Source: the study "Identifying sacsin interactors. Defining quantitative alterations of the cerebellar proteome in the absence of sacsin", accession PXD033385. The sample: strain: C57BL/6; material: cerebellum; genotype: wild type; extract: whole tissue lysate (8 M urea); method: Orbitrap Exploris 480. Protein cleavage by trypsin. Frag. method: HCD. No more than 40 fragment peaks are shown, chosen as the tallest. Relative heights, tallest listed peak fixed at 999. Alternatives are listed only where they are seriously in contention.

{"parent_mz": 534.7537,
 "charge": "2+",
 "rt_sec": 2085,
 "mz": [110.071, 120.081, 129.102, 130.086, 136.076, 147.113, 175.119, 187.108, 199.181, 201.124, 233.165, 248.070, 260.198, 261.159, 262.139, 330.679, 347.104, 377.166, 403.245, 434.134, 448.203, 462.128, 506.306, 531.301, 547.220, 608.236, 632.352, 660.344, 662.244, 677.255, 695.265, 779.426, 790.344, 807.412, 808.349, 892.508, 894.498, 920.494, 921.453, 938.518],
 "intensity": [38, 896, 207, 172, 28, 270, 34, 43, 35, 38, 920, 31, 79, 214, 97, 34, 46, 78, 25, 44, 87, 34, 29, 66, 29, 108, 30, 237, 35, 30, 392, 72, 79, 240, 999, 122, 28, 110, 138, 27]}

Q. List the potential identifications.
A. FILSC[+57.0215]ADDK
Certainty: 0.99
Runners-up: none found

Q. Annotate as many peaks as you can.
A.
  120.081 imm F
  129.102 y1-H2O
  130.086 y1-NH3
  147.113 y1
  201.124 internal LS
  233.165 a2
  248.070 internal SC[+57.0215]
  261.159 b2
  262.139 y2
  347.104 internal C[+57.0215]AD
  377.166 y3
  434.134 internal SC[+57.0215]AD
  448.203 y4
  462.128 internal C[+57.0215]ADD
  608.236 y5
  677.255 y6-H2O
  695.265 y6
  790.344 y7-H2O
  808.349 y7
Looks chimeric with: RVFQEFIK (2+, m/z 533.80): y2 260.198, b3 403.245, b4 531.301, b5 660.344, b6 807.412, b7 920.494